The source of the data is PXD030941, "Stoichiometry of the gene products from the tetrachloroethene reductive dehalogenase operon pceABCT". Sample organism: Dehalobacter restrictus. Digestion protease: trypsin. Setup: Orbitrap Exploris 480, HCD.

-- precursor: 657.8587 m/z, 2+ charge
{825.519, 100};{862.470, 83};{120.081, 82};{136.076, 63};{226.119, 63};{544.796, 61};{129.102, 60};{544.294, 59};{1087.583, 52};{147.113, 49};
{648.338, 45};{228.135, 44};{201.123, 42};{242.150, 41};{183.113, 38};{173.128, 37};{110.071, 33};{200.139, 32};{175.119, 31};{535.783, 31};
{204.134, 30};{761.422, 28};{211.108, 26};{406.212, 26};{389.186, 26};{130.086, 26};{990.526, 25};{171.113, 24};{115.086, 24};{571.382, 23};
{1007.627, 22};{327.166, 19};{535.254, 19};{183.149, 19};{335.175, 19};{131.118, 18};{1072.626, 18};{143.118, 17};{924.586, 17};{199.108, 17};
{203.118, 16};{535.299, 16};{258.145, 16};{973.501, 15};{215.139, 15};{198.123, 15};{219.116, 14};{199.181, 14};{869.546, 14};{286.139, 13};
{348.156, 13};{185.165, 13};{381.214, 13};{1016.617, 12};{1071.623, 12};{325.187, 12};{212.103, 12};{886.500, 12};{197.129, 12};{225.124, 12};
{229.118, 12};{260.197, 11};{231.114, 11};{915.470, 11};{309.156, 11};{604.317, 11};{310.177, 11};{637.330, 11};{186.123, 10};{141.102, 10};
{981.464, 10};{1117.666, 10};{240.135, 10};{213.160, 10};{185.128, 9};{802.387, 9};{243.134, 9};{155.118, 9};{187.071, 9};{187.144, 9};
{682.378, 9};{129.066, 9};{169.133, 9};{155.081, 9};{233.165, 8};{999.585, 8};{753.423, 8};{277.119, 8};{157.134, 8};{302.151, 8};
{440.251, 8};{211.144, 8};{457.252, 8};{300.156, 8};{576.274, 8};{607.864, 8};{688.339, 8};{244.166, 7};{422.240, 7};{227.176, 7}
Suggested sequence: LNPQTILEAMGK (99%)
Chemical formula: C57H99N15O18S
Theoretical neutral mass: 1313.7013 Da
Share of listed intensity explained: 40%
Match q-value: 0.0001
Protein match: Acetolactate synthase (ilvB, A0A857DJV9)
Protein positions: 387-398
Marked peaks: 147.113 is y1 | 204.134 is y2 | 335.175 is y3 | 406.212 is y4 | 535.254 is y5 | 648.338 is y6 | 761.422 is y7 | 381.214 is y7++ | 862.470 is y8 | 990.526 is y9 | 1087.583 is y10 | 544.294 is y10++ | 228.135 is b2 | 325.187 is b3 | 129.102 is y1-H2O | 130.086 is y1-NH3 | 186.123 is y2-H2O | 389.186 is y4-NH3 | 973.501 is y9-NH3 | 535.783 is y10-NH3++ | 211.108 is b2-NH3 | 200.139 is a2 | 309.156 is int(PQT-H2O) | 327.166 is int(PQT) | 440.251 is int(PQTI) | 682.378 is int(PQTILE) | 544.796 is y10++ M+1